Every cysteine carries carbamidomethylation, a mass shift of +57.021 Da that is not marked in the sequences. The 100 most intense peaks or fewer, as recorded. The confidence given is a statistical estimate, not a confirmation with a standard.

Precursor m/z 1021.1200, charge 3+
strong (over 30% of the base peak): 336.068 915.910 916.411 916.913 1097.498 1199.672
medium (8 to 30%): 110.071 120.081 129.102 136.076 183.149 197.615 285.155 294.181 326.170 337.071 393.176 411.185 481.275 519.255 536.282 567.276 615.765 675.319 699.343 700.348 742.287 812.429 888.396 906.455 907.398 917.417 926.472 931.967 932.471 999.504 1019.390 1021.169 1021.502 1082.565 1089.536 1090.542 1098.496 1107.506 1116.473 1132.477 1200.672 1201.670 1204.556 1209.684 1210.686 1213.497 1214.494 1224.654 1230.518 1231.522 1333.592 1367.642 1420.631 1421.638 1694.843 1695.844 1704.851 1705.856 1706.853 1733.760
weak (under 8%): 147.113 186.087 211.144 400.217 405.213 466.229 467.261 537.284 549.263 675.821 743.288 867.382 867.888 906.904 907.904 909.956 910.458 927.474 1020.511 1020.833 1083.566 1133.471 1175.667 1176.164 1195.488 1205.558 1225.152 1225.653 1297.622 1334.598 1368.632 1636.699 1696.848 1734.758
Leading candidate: PLDGTTSTDNNNPPSESEDYNLYNQFK with an M+1 precursor
Probability correct: 0.90
Calculated monoisotopic mass: 3059.3268 Da | Intensity explained: 50% | Species: Homo sapiens | Observed mass: 3060.338 Da (M+1 peak) | Order not shown by the fragments: P1-L2, G4-D9, S15-E16, N24-Q25
Fragment assignments: 120.08 imm. F, 129.10 y1-H2O, 136.08 imm. Y, 147.11 y1, 183.15 a2, 211.14 b2, 294.18 y2, 326.17 b3, 405.21 y3-NH3, 411.19 internal-PPSE, 466.23 b5-H2O, 519.26 y4-NH3, 536.28 y4, 537.28 y4 13C, 567.28 b6-H2O, 699.34 y5, 700.35 y5 13C, 812.43 y6, 867.38 y14²⁺, 867.89 y14²⁺ 13C, 888.40 b9, 906.90 y15-H2O²⁺, 907.40 y15-NH3²⁺, 907.90 y15-NH3²⁺ 13C, 915.91 y15²⁺, 916.41 y15²⁺ 13C, 916.91 y15²⁺ 13C2, 917.42 y15²⁺ 13C3, 926.47 y7, 927.47 y7 13C, 1089.54 y8, 1090.54 y8 13C, 1116.47 b11, 1204.56 y9, 1205.56 y9 13C, 1213.50 b12-NH3, 1214.49 b12-NH3 13C, 1230.52 b12, 1231.52 b12 13C, 1333.59 y10, 1334.60 y10 13C, 1420.63 y11, 1421.64 y11 13C, 1636.70 y13, 1733.76 y14, 1734.76 y14 13C

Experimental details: Sample: Homo sapiens. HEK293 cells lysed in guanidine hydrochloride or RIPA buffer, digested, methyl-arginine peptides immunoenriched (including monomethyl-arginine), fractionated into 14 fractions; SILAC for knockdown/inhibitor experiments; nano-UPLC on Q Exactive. The sample: strain: HEK293; material: cells; extract: total proteome; method: SILAC labelling; fraction: 01. The digestion used trypsin. The fragmentation method was HCD.